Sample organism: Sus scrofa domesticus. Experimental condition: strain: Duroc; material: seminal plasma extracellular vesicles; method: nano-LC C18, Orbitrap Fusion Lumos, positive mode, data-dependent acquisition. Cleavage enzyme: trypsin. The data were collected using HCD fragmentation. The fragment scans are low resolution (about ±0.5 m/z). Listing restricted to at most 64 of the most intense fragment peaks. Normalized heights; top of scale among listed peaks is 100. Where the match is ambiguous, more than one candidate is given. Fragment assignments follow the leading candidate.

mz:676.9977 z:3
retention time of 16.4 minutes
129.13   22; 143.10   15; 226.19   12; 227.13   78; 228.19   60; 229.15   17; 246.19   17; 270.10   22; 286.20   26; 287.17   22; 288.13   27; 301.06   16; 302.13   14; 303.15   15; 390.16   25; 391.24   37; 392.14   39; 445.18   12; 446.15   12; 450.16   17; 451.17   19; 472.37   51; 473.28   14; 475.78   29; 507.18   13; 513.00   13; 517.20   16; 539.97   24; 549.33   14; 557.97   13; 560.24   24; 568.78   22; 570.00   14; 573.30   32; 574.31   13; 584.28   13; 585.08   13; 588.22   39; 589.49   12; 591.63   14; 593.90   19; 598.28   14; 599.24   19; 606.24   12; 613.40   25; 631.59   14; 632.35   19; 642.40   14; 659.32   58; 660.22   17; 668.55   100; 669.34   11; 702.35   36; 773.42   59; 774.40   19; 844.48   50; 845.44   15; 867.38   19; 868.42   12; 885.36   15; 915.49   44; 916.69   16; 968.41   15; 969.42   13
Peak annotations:
- y2, 246.19
- y4, 472.37
- y5, 573.30
- y6, 702.35
- y7, 773.42
- y8, 844.48
- y9, 915.49
- b3, 288.13
- b6, 642.40
- b8, 885.36
- b10++, 557.97
- y1-H2O, 129.13
- b3-H2O, 270.10
- b8-H2O, 867.38
- b9-H2O, 968.41
- b11-H2O++, 584.28
- y4 M+1, 473.28
- y5 M+1, 574.31
- y7 M+1, 774.40
- y8 M+1, 845.44
Best candidate: EGTPKENETQAAAETPEVK
Estimated probability: 0.99
Error: +3.2 ppm
Share of listed intensity explained: 33%
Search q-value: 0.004
Protein match: Brain abundant membrane attached signal protein 1 (BASP1, A0A8D0PSH7)
Residues: 34-52
Species: Sus scrofa
Specificity: one end was not made by the enzyme